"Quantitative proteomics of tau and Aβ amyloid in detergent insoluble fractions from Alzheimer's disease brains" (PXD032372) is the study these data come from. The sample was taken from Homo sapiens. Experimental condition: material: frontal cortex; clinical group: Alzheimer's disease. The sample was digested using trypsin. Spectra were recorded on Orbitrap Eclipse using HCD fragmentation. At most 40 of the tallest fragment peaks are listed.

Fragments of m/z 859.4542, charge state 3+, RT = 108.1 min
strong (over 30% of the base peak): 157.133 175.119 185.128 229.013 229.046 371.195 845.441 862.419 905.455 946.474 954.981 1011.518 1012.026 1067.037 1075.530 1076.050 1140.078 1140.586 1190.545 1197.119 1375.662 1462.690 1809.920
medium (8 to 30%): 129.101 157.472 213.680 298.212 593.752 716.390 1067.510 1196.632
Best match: ALLEQLVSFLSGKDETELAELDR
Confidence: 99%
Modifications: none; Elemental formula: C113H186N28O40; Mass error: +1.0 ppm; Intensity explained: 73%; Bonds covered: 13 of 22; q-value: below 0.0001; Protein: Nuclear receptor coactivator 1 (NCOA1, Q15788); Protein positions: 931-953; Residues whose order the peaks leave open: A1-L2, E4-Q5, S8-L10, G12-K13, L18-D22
Identified fragments: y1 175.119, y6 716.390, y7 845.441, y8 946.474, y9 1075.530, y10 1190.545, y12 1375.662, y13 1462.690, y16 1809.920, y16^2+ 905.455, y17^2+ 954.981, y18^2+ 1011.518, y20^2+ 1140.078, y21^2+ 1196.632, b2 185.128, b3 298.212, y19-NH3^2+ 1067.037, a2 157.133, int. LEQ 371.195, y18^2+ 13C 1012.026, y20^2+ 13C 1140.586